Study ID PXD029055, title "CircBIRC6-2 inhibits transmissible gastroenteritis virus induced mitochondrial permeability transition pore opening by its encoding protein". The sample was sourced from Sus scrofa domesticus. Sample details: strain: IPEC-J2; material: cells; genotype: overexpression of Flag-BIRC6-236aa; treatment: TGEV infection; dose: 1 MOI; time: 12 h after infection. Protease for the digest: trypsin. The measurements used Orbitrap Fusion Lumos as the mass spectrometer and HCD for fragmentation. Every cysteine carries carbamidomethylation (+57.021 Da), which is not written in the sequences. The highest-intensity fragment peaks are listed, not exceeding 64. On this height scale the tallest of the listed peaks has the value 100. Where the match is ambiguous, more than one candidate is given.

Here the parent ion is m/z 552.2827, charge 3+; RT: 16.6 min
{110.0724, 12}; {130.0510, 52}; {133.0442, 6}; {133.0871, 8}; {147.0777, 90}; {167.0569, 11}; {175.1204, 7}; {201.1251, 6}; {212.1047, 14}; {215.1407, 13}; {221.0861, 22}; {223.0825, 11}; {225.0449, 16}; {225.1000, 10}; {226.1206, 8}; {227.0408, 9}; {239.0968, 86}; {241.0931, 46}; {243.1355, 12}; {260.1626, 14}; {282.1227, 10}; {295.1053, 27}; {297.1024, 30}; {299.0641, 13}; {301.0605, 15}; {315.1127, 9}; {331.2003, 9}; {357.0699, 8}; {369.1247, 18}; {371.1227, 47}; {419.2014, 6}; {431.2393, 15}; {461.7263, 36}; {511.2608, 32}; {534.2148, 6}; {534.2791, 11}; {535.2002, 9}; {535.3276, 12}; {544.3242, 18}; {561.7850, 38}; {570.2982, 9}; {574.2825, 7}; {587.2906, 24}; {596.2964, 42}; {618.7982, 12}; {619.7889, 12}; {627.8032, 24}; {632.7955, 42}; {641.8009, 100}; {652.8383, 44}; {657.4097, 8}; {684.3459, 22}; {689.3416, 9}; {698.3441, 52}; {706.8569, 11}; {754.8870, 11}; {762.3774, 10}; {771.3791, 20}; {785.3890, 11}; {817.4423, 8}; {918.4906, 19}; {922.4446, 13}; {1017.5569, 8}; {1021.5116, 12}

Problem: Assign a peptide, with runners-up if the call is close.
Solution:
1. QRLEEEHVTCLLQ - 99%

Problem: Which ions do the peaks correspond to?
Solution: b10^2 at 641.8009 | y1 at 147.0777 | y1-NH3 at 130.0510 | b11^2 at 698.3441 | b10-H2O^2 at 632.7955 | b9^2 at 561.7850 | b7^2 at 461.7263 | b8^2 at 511.2608 | y2 at 260.1626 | b7 at 922.4446 | Imm-H at 110.0724 | b8 at 1021.5116 | y2-NH3 at 243.1355 | b12^2 at 754.8870 | b6 at 785.3890 | b11-H2O^2 at 689.3416 | Imm-C(cam) at 133.0442

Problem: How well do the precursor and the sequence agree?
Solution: The theoretical m/z is 552.2788, which gives an error of +7.1 ppm.

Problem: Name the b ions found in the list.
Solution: b6, b7, b8, b9, b10, b11 and b12.

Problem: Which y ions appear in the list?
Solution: y1 and y2.

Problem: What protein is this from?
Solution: Dual E2 ubiquitin-conjugating enzyme/E3 ubiquitin-protein ligase BIRC6 (A0A4X1TAP8), residues 4344 to 4356 (other genes whose proteins hold it: 14).